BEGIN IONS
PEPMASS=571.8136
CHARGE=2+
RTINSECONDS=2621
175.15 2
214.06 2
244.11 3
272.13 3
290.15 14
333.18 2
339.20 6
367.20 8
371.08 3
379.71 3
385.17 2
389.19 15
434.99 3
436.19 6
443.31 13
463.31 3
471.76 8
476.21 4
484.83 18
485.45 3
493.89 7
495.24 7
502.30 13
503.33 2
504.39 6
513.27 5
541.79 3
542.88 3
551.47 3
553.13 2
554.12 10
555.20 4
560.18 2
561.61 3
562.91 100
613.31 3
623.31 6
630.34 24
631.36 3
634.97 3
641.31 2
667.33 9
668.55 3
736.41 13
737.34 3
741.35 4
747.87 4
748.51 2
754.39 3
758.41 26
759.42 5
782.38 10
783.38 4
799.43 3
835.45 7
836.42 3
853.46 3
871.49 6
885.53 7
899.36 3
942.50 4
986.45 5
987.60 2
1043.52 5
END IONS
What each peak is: {"y1": 175.15, "y2": 290.15, "y3": 389.19, "y4": 502.30, "y5": 630.34, "y6": 758.41, "y6(2+)": 379.71, "y7": 871.49, "y8": 942.50, "y8(2+)": 471.76, "b4": 385.17, "b5": 513.27, "b6": 641.31, "b7": 754.39, "y6-17": 741.35, "b4-18": 367.20, "b5-18": 495.24, "b6-18": 623.31, "b7-18": 736.41, "b8-18": 835.45, "a3": 244.11, "prec-18(2+)": 562.91, "y4 M+1": 503.33, "y5 M+1": 631.36, "y6 M+1": 759.42}
Matches:
#1 EAALQQLVDR - 99%
Modified residues: none; Monoisotopic mass: 1141.6091 Da; Precursor mass error: +3.1 ppm; Explained intensity: 61%; Bonds covered: 8 of 9; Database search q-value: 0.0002; Species: Acidithiobacillus caldus; Neutral mass: 1141.613 Da

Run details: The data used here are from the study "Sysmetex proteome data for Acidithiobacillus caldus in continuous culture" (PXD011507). organism=Acidithiobacillus caldus. Sample conditions: strain: DSM 8584; genome: GCF_000175575.2; setting: axenic continuous culture, 38 °C; medium: Mackintosh basal salt medium with 5 mM potassium tetrathionate, pH 2.0. The protease here was trypsin. Instrument: LTQ Orbitrap Elite (fragmentation by CID). MS2 resolution: low (0.5 m/z tolerance).